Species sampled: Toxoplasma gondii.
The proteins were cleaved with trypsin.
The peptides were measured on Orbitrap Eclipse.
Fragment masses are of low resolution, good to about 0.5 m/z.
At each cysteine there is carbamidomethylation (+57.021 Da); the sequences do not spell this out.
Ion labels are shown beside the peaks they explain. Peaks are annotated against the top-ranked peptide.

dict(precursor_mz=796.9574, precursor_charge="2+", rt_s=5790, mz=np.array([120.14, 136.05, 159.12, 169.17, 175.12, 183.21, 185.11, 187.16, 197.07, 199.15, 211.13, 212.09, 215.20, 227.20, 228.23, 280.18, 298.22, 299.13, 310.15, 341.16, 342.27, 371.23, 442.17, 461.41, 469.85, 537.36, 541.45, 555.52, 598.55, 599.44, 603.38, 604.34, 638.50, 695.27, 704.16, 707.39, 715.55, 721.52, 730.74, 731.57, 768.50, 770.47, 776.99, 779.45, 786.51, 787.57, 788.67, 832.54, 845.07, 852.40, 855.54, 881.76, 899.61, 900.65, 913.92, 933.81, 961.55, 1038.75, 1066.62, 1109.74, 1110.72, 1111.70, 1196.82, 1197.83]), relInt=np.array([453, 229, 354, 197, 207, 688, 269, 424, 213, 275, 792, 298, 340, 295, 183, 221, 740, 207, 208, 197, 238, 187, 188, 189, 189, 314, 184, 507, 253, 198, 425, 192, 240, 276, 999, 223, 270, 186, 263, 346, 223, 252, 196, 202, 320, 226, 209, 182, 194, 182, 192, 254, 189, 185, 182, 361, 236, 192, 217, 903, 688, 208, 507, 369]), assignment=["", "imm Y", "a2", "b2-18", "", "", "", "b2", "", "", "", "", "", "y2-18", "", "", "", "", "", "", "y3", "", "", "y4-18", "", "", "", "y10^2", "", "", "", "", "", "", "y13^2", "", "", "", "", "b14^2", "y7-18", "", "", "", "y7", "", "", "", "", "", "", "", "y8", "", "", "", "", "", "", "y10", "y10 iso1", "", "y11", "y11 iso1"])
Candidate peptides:
1. SVPLSPLLSGYHPLL - 99%
Modifications: none | Formula: C76H121N17O20 | Theoretical neutral mass: 1591.8974 Da | Cleavages seen: 7 of 14 | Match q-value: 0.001 | Taxon: Toxoplasma gondii | Observed mass: 1591.900 Da